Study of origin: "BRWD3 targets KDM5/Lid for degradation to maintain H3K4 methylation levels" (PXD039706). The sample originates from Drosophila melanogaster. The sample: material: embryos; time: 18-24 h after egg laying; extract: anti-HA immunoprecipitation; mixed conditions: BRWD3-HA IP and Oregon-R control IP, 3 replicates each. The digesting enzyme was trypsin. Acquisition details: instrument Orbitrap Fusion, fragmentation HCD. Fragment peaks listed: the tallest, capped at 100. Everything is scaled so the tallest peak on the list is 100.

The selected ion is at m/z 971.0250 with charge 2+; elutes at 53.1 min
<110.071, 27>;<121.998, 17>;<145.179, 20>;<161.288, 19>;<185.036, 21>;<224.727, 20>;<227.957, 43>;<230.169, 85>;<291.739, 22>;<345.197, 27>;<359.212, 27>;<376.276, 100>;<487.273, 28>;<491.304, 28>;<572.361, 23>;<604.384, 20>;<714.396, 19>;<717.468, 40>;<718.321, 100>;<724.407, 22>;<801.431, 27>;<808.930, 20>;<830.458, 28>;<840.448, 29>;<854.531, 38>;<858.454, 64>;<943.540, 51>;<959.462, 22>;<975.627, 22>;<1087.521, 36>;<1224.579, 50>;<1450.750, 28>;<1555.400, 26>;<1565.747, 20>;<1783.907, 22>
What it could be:
1) [TMT6plex]-DSNGDIQQHLIDK[TMT6plex] | 99%
Molecular formula: C77[13C]8H139N21[15N]2O28 | Theoretical neutral mass: 1940.0369 Da | Precursor mass error: -0.7 ppm | Explained intensity: 50% | Bonds covered: 8 of 12 | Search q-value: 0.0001 | Species: Drosophila melanogaster | Precursor neutral mass: 1940.035 Da
Annotated peaks:
m/z 110.07: immonium H
m/z 230.17: tag ion
m/z 345.20: b1
m/z 376.28: y1
m/z 491.30: y2
m/z 604.38: y3
m/z 717.47: y4
m/z 718.32: b5
m/z 854.53: y5
m/z 959.46: b7
m/z 1087.52: b8
m/z 1224.58: b9
m/z 1450.75: b11